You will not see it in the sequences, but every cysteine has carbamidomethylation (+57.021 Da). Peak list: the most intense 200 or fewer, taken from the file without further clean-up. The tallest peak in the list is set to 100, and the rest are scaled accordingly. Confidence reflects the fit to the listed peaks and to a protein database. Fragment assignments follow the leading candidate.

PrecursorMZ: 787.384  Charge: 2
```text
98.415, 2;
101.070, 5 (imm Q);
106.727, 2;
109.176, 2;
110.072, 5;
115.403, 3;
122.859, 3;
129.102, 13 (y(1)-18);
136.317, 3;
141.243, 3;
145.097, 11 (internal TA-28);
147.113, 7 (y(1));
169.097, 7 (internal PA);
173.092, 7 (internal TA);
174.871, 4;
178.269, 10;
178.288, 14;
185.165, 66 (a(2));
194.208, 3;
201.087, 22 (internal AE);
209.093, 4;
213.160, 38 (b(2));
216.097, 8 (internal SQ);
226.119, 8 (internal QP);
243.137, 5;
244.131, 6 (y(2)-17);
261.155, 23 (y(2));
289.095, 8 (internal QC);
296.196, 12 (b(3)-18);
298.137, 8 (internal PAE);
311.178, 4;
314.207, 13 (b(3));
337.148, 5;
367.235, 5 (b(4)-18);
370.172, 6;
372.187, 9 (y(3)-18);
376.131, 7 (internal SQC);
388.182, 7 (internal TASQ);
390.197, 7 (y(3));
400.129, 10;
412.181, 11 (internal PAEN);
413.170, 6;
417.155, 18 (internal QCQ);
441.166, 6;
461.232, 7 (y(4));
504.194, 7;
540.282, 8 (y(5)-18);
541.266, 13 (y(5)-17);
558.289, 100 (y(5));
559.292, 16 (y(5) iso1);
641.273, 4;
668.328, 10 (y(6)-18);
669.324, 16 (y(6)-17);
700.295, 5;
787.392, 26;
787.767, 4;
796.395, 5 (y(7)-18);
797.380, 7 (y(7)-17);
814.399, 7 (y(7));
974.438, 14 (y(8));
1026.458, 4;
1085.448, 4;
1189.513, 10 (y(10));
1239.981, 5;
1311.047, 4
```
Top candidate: LVTASQCQQPAENK
Chance of being right: 99%
Modifications: only the fixed ones
Intensity explained: 77%
Bonds covered: 10 of 13
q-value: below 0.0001
Organism: Homo sapiens
Observed mass: 1572.753 Da
Specificity: one end was not made by the enzyme
Order taken from the database: L1-V2, S5-Q6

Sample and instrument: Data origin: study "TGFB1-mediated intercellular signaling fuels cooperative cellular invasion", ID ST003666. Sample species: Homo sapiens. enzyme=trypsin. Instrument = Thermo Orbitrap Fusion Lumos Tribrid; fragmentation = HCD.